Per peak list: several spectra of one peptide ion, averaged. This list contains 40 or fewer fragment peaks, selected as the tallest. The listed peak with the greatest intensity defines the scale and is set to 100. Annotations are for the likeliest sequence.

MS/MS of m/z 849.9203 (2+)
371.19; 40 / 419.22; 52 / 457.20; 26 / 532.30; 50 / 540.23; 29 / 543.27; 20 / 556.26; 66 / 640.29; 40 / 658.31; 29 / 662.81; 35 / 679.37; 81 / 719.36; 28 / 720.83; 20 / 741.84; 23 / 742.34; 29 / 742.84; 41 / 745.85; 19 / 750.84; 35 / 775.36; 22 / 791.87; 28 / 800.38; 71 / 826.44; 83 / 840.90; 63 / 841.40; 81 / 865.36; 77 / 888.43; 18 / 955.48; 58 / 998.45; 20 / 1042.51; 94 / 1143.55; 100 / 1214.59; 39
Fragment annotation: 419.22 (y4) | 532.30 (y5 +L) | 679.37 (y6 +F) | 826.44 (y7 +F) | 955.48 (y8 +E) | 1042.51 (y9 +S) | 1143.55 (y10 +T) | 1214.59 (y11 +A) | 750.84 (y14(2+) +GDN) | 800.38 (y15(2+) +V) | 371.19 (b4) | 556.26 (b6 +NA) | 741.84 (y14-H2O(2+)) | 791.87 (y15-NH3(2+)) | 640.29 (b7-NH3) | 841.40 (p-NH3(2+)) | 742.34 (y14-H2O(2+)+i) | 742.84 (y14-H2O(2+)+2i)
Proposed peptide: VVGDNATSEFFLNASK
Reliability: high, 99%
Modifications: none

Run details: Species sampled: Zea mays. The method of fragmentation was CID.